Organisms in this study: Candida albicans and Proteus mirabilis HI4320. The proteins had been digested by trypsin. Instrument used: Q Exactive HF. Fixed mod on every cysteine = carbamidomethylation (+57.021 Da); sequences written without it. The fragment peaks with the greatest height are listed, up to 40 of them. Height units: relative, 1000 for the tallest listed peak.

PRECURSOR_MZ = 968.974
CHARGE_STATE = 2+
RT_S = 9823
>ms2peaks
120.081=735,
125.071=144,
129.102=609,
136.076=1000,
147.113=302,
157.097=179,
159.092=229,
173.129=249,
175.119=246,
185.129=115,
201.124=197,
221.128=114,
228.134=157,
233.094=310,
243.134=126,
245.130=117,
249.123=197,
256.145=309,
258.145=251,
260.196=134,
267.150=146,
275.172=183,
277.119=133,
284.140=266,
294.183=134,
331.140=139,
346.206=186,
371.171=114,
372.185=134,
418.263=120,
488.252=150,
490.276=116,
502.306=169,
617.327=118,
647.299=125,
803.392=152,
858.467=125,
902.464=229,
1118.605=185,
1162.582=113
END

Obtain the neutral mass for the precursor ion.
1935.933 Da, where the mass equals 2 times (m/z − 1.00728).

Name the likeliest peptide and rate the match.
EFPWSQFIVDADGVAQK
Confidence in the match: firm
Alternatives: n/a

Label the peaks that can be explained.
{"120.081": "Imm-F", "129.102": "y1-H2O", "147.113": "y1", "258.145": "y2-NH3", "902.464": "y9", "159.092": "Imm-W", "249.123": "a2", "346.206": "y3", "275.172": "y2", "502.306": "y5", "228.134": "internal GVA", "803.392": "y8", "277.119": "b2", "617.327": "y6", "371.171": "internal PWS"}

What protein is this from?
Exported protein (PMI3386, B4F287, Proteus mirabilis), residues 124 to 140.

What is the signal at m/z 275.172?
m/z 275.172 is due to y2, that is, the last 2 residues (QK), charge 1+.

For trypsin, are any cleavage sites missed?
Zero missed sites.